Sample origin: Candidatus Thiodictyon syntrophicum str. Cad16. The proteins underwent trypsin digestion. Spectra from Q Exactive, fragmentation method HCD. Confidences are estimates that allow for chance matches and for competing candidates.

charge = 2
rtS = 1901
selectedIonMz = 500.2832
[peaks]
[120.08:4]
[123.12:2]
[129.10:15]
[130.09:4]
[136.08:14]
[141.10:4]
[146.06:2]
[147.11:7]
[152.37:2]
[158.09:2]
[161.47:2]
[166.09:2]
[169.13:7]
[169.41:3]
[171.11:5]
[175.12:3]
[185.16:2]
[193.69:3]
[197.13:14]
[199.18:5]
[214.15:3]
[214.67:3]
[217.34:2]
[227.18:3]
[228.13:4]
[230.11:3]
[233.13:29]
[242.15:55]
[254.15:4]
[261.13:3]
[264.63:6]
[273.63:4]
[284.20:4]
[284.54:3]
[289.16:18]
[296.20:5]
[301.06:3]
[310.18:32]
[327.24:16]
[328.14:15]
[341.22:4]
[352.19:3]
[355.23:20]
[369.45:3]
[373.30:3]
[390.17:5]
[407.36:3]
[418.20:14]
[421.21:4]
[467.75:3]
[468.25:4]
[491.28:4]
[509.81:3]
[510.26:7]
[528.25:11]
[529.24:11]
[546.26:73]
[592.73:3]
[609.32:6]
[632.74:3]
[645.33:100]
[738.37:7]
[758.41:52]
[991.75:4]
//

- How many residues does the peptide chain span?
  Its length is 10 residues.

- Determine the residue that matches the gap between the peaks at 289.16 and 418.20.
  Observed 129.04, residue mass 129.04, matched to glutamate (E).

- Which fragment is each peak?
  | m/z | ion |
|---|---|
| 175.12 | y1 |
| 289.16 | y3 |
| 418.20 | y4 |
| 546.26 | y5 |
| 273.63 | y5++ |
| 645.33 | y6 |
| 758.41 | y7 |
| 242.15 | b3 |
| 355.23 | b4 |
| 158.09 | y1-NH3 |
| 528.25 | y5-H2O |
| 529.24 | y5-NH3 |
| 264.63 | y5-H2O++ |
| 214.15 | a3 |
| 327.24 | a4 |
| 491.28 | precursor-H2O++ |
| 171.11 | internal GL |
| 199.18 | internal LL-CO |
| 227.18 | internal LL |
| 228.13 | internal VQ |
| 284.20 | internal GLL |
| 341.22 | internal LVQ |

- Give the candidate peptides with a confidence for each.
    AGLLVQEGGR [confident, 99%]
Likely also present: M(+15.99)LEVAEYK (2+, m/z 499.75): y1 147.11, b2 261.13, y2 310.18, b3 390.17, y4 510.26, y5 609.32, y6 738.37